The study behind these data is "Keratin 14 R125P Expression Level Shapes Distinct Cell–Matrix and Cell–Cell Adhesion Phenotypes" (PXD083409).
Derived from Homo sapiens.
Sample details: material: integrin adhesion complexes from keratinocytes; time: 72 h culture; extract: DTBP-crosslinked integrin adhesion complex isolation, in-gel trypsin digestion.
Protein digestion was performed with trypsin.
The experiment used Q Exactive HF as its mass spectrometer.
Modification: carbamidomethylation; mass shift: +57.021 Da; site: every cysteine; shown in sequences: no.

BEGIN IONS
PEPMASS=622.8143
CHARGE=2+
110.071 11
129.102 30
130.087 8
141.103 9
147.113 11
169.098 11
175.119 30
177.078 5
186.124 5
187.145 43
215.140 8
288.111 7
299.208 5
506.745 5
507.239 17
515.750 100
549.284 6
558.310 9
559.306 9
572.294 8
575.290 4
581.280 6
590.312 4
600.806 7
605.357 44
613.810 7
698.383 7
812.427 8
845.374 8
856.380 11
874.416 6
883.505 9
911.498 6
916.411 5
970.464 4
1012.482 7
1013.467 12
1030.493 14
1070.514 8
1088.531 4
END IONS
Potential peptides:
* TLPASAEERDR - fairly confident, 90%
Chemical formula: C50H85N17O20 | Bond coverage: 4 of 10 | Species: Homo sapiens | Observed mass: 1243.614 Da
Annotation: {"internal PA-CO": 141.103, "internal PA": 169.098, "y(1)": 175.119, "a(2)": 187.145, "b(2)": 215.140, "y(9)-H2O++": 506.745, "y(9)-NH3++": 507.239, "y(9)++": 515.750, "y(10)++": 572.294, "y(4)": 575.290, "prec-H2O++": 613.810, "y(7)-NH3": 845.374, "y(8)-NH3": 916.411, "y(9)-H2O": 1012.482, "y(9)-NH3": 1013.467, "y(9)": 1030.493, "b(10)": 1070.514}